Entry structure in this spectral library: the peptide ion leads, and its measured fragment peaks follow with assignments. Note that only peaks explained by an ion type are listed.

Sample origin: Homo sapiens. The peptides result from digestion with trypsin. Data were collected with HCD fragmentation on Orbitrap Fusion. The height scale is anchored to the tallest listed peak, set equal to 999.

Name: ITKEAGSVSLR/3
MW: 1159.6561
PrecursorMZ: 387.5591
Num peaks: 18
175.119 386 y1+
187.144 91 a2+
212.140 68 TK-H2O internal
230.150 238 TK internal
258.145 76 KE internal
288.203 155 y2+
345.140 83 EAGS internal
359.192 113 TKE internal
375.236 999 y3+
473.770 281 y9++
474.304 219 y4+
524.293 175 y10++
561.335 66 y5+
618.357 185 y6+
687.370 74 b7+
689.394 437 y7+
800.427 224 y8-H2O+
818.437 845 y8+
How sure: near certain